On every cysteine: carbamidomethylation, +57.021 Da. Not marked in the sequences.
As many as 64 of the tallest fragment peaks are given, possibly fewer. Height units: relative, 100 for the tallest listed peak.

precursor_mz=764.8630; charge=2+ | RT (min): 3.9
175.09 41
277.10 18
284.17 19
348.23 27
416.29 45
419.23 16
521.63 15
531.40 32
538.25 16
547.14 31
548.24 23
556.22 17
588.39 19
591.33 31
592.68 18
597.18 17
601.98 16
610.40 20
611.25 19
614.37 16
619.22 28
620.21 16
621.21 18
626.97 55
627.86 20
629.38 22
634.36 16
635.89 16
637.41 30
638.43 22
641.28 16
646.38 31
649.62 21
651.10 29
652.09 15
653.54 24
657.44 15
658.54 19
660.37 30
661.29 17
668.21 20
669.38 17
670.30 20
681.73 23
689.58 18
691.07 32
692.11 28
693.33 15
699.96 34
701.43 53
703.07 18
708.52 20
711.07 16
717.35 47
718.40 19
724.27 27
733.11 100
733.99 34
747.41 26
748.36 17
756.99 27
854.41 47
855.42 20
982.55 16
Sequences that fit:
  M[+15.9949]EAAQQHADDKIR (0.99)
Modified residues: oxidation on M1
Precursor error: +1.0 ppm
Share of listed intensity explained: 30%
Bond coverage: 10 of 12
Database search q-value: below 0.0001
Protein: DNA recombination protein RmuC (rmuC, P0AG72)
Organism: Escherichia coli
Order taken from the database: M1-E2, K11-I12
Ions assigned:
626.97  y11^2+
717.35  y6
854.41  y7
416.29  y3
175.09  y1
531.40  y4
646.38  y5
591.33  y10^2+
547.14  b5
348.23  b3
855.42  y7 isotope
718.40  y6 isotope
277.10  b2
982.55  y8
419.23  b4

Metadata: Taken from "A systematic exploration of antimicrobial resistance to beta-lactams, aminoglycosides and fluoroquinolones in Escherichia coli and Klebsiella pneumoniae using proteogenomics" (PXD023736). The sample derives from Escherichia coli. Experimental condition: material: cell pellet; medium: Mueller-Hinton II broth; time: overnight culture. Protease for the digest: trypsin. Measured on Orbitrap Fusion Lumos (HCD). Expect fragment mass errors of up to 0.5 m/z.